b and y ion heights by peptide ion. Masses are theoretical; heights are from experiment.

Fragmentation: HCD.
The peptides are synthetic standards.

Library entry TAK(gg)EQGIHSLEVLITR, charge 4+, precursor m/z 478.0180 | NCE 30
- picco 173.092 int. 50 b2
- picco 175.119 int. 110 y1
- picco 195.129 int. 40 y3^2
- picco 251.671 int. 70 y4^2
- picco 276.167 int. 380 y2
- picco 301.205 int. 10 y5^2
- picco 389.251 int. 999 y3
- picco 415.230 int. 80 b3
- picco 436.890 int. 10 b11^3
- picco 490.251 int. 30 b8^2
- picco 502.335 int. 450 y4
- picco 533.767 int. 70 b9^2
- picco 544.273 int. 40 b4
- picco 590.309 int. 110 b10^2
- picco 601.403 int. 60 y5
- picco 654.831 int. 579 b11^2
- picco 672.331 int. 30 b5
- picco 704.365 int. 250 b12^2
- picco 730.446 int. 20 y6
- picco 760.907 int. 30 b13^2
- picco 842.437 int. 30 b7
- picco 930.562 int. 10 y8
- picco 979.496 int. 10 b8

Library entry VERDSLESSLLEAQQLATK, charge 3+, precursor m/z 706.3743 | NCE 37
- picco 147.113 int. 330 y1
- picco 229.118 int. 53 b2
- picco 248.160 int. 414 y2
- picco 319.198 int. 425 y3
- picco 385.219 int. 42 b3
- picco 415.206 int. 244 b7^2
- picco 432.282 int. 468 y4
- picco 458.722 int. 32 b8^2
- picco 500.246 int. 117 b4
- picco 560.340 int. 255 y5
- picco 587.278 int. 181 b5
- picco 688.399 int. 255 y6
- picco 700.362 int. 510 b6
- picco 759.436 int. 808 y7
- picco 829.405 int. 617 b7
- picco 888.479 int. 872 y8
- picco 916.437 int. 213 b8
- picco 1001.563 int. 500 y9
- picco 1003.469 int. 999 b9
- picco 1116.553 int. 819 b10
- picco 1229.637 int. 149 b11
- picco 1358.680 int. 128 b12
- picco 1429.717 int. 42 b13

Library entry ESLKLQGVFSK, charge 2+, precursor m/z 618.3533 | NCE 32
- picco 147.113 int. 350 y1
- picco 217.082 int. 200 b2
- picco 234.145 int. 789 y2
- picco 330.166 int. 50 b3
- picco 381.213 int. 679 y3
- picco 428.250 int. 20 b8^2
- picco 453.774 int. 340 y8^2
- picco 458.261 int. 70 b4
- picco 480.282 int. 80 y4
- picco 510.316 int. 220 y9^2
- picco 537.303 int. 500 y5
- picco 545.301 int. 60 b10^2
- picco 553.832 int. 240 y10^2
- picco 571.345 int. 180 b5
- picco 665.362 int. 440 y6
- picco 699.404 int. 70 b6
- picco 756.425 int. 80 b7
- picco 778.446 int. 999 y7
- picco 855.493 int. 120 b8
- picco 906.541 int. 450 y8
- picco 1002.562 int. 60 b9
- picco 1019.625 int. 90 y9
- picco 1089.594 int. 40 b10
- picco 1106.657 int. 20 y10

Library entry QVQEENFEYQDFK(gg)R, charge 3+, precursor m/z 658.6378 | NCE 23
- picco 175.119 int. 170 y1
- picco 228.134 int. 220 b2
- picco 340.180 int. 90 y4^2
- picco 356.193 int. 50 b3
- picco 404.209 int. 110 y5^2
- picco 417.257 int. 130 y2
- picco 485.235 int. 50 b4
- picco 485.741 int. 490 y6^2
- picco 550.262 int. 130 y7^2
- picco 564.325 int. 340 y3
- picco 614.278 int. 80 b5
- picco 623.796 int. 220 y8^2
- picco 679.352 int. 999 y4
- picco 680.818 int. 360 y9^2
- picco 728.321 int. 270 b6
- picco 745.339 int. 410 y10^2
- picco 807.411 int. 879 y5
- picco 809.860 int. 779 y11^2
- picco 873.890 int. 639 y12^2
- picco 875.389 int. 140 b7
- picco 923.424 int. 70 y13^2
- picco 970.474 int. 999 y6
- picco 1004.432 int. 330 b8
- picco 1099.517 int. 210 y7
- picco 1167.495 int. 50 b9
- picco 1246.585 int. 50 y8

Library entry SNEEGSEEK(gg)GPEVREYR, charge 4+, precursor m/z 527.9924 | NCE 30
- picco 202.082 int. 250 b2
- picco 316.835 int. 20 y7^3
- picco 331.125 int. 40 b3
- picco 338.182 int. 120 y2
- picco 361.701 int. 210 y5^2
- picco 416.555 int. 60 y9^3
- picco 474.749 int. 250 y7^2
- picco 502.583 int. 20 y11^3
- picco 503.259 int. 999 y8^2
- picco 531.594 int. 100 y12^3
- picco 550.601 int. 270 y13^3
- picco 593.615 int. 80 y14^3
- picco 624.328 int. 340 y9^2
- picco 636.629 int. 70 y15^3
- picco 674.643 int. 30 y16^3
- picco 688.849 int. 310 y10^2
- picco 753.371 int. 170 y11^2
- picco 796.887 int. 100 y12^2
- picco 825.398 int. 380 y13^2
- picco 889.919 int. 80 y14^2

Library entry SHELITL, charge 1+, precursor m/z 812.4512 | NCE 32
- picco 225.098 int. 519 b2
- picco 233.150 int. 30 y2
- picco 354.141 int. 999 b3
- picco 467.225 int. 849 b4
- picco 580.309 int. 260 b5
- picco 681.357 int. 50 b6
- picco 725.419 int. 20 y6

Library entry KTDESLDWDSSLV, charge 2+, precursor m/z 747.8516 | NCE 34
- picco 118.086 int. 170 y1
- picco 230.150 int. 40 b2
- picco 231.170 int. 450 y2
- picco 345.177 int. 100 b3
- picco 395.185 int. 40 b7^2
- picco 474.219 int. 190 b4
- picco 488.225 int. 50 b8^2
- picco 545.738 int. 60 b9^2
- picco 561.251 int. 150 b5
- picco 589.254 int. 70 b10^2
- picco 674.336 int. 390 b6
- picco 789.362 int. 999 b7
- picco 975.442 int. 220 b8
- picco 1090.469 int. 260 b9
- picco 1177.501 int. 70 b10
- picco 1264.533 int. 180 b11
- picco 1265.553 int. 60 y11

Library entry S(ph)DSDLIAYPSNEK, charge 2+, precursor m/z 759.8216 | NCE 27
- picco 147.113 int. 30 y1
- picco 276.155 int. 10 y2
- picco 283.033 int. 20 b2
- picco 370.065 int. 20 b3
- picco 390.198 int. 30 y3
- picco 477.230 int. 30 y4
- picco 485.092 int. 200 b4
- picco 574.283 int. 939 y5
- picco 575.293 int. 160 y10^2
- picco 598.176 int. 110 b5
- picco 737.346 int. 549 y6
- picco 782.297 int. 30 b7
- picco 808.384 int. 999 y7
- picco 921.468 int. 500 y8
- picco 945.360 int. 20 b8
- picco 1034.552 int. 120 y9
- picco 1149.579 int. 70 y10
- picco 1236.611 int. 20 y11

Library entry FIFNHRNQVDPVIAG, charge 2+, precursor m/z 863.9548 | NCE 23
- picco 260.160 int. 40 y3
- picco 261.160 int. 40 b2
- picco 456.282 int. 340 y5
- picco 571.309 int. 40 y6
- picco 578.804 int. 40 b9^2
- picco 636.318 int. 529 b10^2
- picco 659.330 int. 40 b5
- picco 684.844 int. 220 b11^2
- picco 733.879 int. 60 y13^2
- picco 734.378 int. 959 b12^2
- picco 790.920 int. 999 b13^2
- picco 815.431 int. 40 b6
- picco 826.439 int. 539 b14^2
- picco 1057.533 int. 30 b8
- picco 1068.580 int. 30 y10
- picco 1156.601 int. 100 b9
- picco 1205.639 int. 30 y11
- picco 1271.628 int. 430 b10
- picco 1467.749 int. 50 b12